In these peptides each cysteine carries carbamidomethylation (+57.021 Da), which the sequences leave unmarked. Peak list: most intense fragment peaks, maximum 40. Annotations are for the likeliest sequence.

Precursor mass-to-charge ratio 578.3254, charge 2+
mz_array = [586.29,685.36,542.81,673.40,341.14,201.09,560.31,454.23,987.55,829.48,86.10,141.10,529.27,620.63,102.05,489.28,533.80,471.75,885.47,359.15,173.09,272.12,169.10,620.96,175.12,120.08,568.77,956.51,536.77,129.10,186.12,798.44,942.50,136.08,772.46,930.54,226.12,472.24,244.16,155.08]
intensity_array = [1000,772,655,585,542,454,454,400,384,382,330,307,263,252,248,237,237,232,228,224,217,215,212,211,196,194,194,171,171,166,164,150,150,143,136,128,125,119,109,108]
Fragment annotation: 175.12 = y1 +R | 489.28 = y5 | 560.31 = y6 +A | 673.40 = y7 +I | 772.46 = y8 +V | 829.48 = y9 +G | 987.55 = y11 +GT | 542.81 = y12^2 +P | 169.10 = b2 +AP | 226.12 = b3 +G | 472.24 = y5-NH3 | 533.80 = y12-H2O^2 | 141.10 = a2 | 86.10 = imm L/I
Ranking:
* APGTGVIAGGSIR 99%
Modifications: none
Elemental formula: C49H86N16O16
Bond coverage: 9 of 12
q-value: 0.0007
Order taken from the database: G9-I12

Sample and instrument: The sample: organism: Synechococcus; treatment: cyanophage infection. Protein digestion was performed with trypsin. The mass spectrometer used was Q Exactive, with HCD as the fragmentation method.